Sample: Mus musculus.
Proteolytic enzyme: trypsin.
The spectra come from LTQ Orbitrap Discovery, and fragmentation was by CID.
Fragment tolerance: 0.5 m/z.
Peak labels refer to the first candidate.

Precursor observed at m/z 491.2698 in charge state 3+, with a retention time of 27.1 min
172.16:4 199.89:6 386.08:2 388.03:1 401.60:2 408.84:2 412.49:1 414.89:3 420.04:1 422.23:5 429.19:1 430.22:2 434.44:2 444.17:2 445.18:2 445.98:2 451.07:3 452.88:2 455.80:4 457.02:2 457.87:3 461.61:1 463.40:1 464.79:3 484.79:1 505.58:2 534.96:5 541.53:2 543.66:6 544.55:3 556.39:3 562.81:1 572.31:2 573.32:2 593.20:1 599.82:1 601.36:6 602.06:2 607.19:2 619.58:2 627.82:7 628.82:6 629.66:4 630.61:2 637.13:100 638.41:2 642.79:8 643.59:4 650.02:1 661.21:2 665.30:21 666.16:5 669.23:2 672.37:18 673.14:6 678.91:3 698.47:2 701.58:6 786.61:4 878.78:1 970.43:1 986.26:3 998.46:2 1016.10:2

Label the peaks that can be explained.
422.23 [y7++], 543.66 [y9++], 601.36 [y10++], 637.13 [y11++], 672.37 [y12++], 199.89 [b2]

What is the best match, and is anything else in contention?
1. (cam)-AAADQDREAVLKK, probability 85%

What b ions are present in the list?
b2.